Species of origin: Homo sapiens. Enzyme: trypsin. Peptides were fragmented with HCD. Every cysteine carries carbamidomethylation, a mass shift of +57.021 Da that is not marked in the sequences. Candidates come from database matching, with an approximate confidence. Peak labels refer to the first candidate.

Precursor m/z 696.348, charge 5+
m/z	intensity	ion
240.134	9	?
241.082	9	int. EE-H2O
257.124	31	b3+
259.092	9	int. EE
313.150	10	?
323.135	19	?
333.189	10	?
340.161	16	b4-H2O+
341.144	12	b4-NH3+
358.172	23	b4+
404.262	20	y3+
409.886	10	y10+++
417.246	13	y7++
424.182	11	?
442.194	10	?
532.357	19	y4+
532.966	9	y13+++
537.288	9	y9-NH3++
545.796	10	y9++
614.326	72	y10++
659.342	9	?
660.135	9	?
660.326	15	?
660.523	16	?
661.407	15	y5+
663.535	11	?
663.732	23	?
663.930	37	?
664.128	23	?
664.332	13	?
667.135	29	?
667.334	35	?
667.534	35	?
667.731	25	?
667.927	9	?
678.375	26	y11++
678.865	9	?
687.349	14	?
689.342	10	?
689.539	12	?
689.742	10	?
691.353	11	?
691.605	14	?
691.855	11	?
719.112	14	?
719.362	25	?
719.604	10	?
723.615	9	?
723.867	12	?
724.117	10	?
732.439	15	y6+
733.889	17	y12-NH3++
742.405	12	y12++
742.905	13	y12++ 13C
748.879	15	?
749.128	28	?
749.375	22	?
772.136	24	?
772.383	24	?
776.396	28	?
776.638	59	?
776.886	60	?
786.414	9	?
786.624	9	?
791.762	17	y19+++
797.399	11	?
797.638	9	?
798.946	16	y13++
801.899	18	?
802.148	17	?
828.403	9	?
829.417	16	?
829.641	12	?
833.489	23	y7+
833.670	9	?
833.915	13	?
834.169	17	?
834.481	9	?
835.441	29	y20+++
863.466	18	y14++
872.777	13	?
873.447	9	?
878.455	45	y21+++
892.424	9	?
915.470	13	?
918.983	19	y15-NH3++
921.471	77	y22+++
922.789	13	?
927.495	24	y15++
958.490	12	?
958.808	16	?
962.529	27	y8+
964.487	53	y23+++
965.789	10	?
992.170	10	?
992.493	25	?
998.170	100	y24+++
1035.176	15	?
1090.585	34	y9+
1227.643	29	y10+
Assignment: GAQTQTEEEMTRYVQELQKHQETAEKTKR
Match confidence: 99%
Modified residues: none
Intensity explained: 44%
Bond coverage: 21 of 28
Taxon: Homo sapiens
Measured neutral mass: 3476.704 Da
Residues the ladder does not order: G1-Q3, T11-V14, T27-R29